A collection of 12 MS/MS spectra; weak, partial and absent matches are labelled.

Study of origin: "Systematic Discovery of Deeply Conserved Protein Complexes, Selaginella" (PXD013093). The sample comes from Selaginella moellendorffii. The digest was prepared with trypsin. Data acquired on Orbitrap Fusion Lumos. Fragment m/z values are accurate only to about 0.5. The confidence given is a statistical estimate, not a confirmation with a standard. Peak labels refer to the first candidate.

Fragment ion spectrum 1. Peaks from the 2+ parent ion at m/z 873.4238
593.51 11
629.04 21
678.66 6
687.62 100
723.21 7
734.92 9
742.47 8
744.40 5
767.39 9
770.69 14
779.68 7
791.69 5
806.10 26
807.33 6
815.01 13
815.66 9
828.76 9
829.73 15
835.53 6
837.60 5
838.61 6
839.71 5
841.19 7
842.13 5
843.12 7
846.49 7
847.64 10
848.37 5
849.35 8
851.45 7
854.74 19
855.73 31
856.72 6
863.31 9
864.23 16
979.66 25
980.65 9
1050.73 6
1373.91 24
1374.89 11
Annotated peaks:
ion	m/z
y14(2+)	687.62
y15(2+)	723.21
b8	767.39
b17(2+)	815.01
b9-H2O	846.49
y10	979.66
y10 iso1	980.65
y11	1050.73
y14	1373.91
y14 iso1	1374.89
ID: EATAPPEAPPHTSAEAAV (confidence 80%)
Precursor neutral mass: 1744.833 Da

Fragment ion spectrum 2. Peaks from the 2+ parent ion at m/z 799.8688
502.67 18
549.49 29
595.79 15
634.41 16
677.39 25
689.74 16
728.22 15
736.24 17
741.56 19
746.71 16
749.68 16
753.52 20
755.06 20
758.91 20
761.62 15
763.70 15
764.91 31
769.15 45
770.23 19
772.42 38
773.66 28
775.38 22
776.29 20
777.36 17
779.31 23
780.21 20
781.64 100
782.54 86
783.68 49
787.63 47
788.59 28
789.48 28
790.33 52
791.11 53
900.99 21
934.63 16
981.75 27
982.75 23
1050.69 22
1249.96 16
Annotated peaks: none
ID: unidentified
Precursor neutral mass: 1597.723 Da

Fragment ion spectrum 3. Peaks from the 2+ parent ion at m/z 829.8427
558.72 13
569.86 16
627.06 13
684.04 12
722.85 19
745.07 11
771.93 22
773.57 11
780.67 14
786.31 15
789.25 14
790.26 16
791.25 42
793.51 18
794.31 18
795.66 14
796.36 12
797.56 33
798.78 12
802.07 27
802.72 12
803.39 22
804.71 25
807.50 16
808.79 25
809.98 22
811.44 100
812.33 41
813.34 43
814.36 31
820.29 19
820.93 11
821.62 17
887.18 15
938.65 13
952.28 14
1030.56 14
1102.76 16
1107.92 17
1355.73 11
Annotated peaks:
ion	m/z
y6	786.31
precursor-H2O(2+)	820.93
y8	1030.56
ID: DSELLADEDDHDER (confidence 55%)
Precursor neutral mass: 1657.671 Da

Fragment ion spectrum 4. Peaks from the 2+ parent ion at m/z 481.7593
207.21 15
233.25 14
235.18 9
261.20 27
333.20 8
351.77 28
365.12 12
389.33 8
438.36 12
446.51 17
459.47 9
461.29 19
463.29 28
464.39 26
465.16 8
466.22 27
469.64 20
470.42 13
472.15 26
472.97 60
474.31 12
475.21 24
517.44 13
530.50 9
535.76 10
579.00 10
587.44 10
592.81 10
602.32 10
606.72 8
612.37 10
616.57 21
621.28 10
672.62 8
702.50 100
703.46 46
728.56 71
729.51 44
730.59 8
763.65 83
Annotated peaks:
ion	m/z
a2	207.21
b2	235.18
y2	333.20
y6(2+)	365.12
b4	389.33
y7(2+)	438.36
y3	446.51
precursor-H2O(2+)	472.97
b5	517.44
b6-H2O	612.37
y6	728.56
y6 iso1	729.51
ID: SFGPQIWK (confidence 65%)
Precursor neutral mass: 961.504 Da

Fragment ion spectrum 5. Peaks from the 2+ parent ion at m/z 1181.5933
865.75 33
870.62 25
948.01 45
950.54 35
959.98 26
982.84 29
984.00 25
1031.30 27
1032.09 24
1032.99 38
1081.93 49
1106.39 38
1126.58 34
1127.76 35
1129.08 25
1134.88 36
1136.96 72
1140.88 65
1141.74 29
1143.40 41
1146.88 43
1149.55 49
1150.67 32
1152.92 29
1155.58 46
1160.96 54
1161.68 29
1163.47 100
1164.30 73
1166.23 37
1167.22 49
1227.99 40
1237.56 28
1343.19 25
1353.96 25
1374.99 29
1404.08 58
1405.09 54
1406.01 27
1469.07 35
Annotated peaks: none
ID: none found
Precursor neutral mass: 2361.172 Da

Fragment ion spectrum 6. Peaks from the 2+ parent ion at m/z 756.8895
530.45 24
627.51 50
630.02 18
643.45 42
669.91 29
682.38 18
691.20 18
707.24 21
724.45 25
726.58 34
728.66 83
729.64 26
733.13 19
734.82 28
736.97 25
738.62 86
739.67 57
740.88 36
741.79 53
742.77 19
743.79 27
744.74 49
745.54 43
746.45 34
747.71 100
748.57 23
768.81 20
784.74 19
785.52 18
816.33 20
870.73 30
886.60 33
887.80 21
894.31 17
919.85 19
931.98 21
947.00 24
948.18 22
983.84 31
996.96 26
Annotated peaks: none
ID: not identified
Precursor neutral mass: 1511.764 Da

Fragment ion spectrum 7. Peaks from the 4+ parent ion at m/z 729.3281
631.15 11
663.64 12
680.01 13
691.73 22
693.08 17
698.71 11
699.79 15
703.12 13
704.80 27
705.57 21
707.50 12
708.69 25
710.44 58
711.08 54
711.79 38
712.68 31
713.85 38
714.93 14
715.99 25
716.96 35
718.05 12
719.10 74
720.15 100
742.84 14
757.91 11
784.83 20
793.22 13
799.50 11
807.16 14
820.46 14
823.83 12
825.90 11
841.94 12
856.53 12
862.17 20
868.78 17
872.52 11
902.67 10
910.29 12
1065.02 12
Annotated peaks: none
ID: no peptide assigned
Precursor neutral mass: 2913.283 Da

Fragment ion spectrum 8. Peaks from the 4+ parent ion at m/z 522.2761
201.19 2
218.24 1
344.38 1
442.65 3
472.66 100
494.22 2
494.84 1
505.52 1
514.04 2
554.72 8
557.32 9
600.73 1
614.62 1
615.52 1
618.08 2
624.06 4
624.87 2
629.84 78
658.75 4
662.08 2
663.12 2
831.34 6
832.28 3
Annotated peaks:
ion	m/z
y12(2+)	663.12
ID: ISPQPPAAPPAKEDEKPDAK (confidence 80%)
Precursor neutral mass: 2085.075 Da

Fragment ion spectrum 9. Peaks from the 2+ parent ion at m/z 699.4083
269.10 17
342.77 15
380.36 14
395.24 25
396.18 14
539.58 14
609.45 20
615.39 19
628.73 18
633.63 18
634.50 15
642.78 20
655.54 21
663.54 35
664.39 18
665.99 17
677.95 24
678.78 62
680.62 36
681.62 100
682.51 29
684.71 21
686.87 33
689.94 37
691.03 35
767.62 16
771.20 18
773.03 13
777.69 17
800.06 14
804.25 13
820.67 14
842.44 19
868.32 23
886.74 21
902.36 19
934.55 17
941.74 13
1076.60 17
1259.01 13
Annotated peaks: none
ID: none found
Precursor neutral mass: 1396.802 Da

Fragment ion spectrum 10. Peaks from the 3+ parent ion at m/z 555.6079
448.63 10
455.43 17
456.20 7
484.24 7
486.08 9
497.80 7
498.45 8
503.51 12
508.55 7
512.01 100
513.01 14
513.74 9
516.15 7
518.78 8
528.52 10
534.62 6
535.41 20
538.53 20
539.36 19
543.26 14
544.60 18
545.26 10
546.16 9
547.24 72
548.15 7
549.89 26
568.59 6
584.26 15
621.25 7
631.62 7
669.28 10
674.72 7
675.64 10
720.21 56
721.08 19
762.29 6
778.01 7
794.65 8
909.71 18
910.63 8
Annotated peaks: none
ID: no reliable match
Precursor neutral mass: 1663.802 Da

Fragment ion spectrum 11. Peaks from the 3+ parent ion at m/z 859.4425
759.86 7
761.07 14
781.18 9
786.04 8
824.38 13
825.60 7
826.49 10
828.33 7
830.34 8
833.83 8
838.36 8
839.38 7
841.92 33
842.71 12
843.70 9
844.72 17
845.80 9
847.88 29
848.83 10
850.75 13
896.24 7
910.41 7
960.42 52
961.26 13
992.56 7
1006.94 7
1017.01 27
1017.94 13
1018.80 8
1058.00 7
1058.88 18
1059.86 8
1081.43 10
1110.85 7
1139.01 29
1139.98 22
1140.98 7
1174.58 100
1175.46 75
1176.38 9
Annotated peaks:
ion	m/z
y14(2+)	781.18
y17(2+)	960.42
y18(2+)	1017.01
b19(2+)	1058.88
y19(2+)	1081.43
y20(2+)	1139.01
y21(2+)	1174.58
ID: TQADEITQEELTDLVKPFGSINK (confidence 70%)
Precursor neutral mass: 2575.306 Da

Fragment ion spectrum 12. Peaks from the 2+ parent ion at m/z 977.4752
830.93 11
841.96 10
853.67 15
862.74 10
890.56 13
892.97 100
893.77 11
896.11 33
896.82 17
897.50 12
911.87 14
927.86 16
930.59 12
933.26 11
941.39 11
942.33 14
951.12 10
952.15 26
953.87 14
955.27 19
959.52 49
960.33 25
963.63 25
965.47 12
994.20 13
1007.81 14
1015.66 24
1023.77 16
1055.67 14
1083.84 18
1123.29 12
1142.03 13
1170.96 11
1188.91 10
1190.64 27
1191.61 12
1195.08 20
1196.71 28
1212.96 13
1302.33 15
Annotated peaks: none
ID: none found
Precursor neutral mass: 1952.936 Da